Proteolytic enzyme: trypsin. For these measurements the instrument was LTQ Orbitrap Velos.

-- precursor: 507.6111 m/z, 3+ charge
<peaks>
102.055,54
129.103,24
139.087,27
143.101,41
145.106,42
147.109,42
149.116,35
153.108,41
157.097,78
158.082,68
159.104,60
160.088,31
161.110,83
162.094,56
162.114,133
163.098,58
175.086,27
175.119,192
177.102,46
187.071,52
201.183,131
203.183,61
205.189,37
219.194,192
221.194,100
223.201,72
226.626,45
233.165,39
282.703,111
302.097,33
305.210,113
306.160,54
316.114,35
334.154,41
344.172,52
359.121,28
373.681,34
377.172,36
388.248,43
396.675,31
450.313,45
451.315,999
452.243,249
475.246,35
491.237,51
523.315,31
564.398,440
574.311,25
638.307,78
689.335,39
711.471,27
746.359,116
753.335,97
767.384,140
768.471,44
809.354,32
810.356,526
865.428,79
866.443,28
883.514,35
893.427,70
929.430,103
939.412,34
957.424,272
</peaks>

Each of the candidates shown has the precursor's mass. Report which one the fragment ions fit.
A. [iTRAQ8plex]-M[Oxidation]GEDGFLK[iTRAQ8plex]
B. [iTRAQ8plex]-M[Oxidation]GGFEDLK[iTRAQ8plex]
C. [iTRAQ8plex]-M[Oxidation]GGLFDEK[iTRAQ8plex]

Candidate A: [iTRAQ8plex]-M[Oxidation]GEDGFLK[iTRAQ8plex]. b and y ions matched: 10 for A, 5 for B and 2 for C.

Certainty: 99%
Peak assignments: imm. E at 102.055, GE internal at 187.071, y2(2+) at 282.703, GED internal at 302.097, whole tag at 305.210, y1 at 451.315, b1 at 452.243, y2 at 564.398, b3-CH4SO at 574.311, b3 at 638.307, b4-CH4SO at 689.335, y3 at 711.471, b5-CH4SO at 746.359, b4 at 753.335, b5 at 810.356, y5 at 883.514, b6-CH4SO at 893.427, a6 at 929.430, b6-H2O at 939.412, b6 at 957.424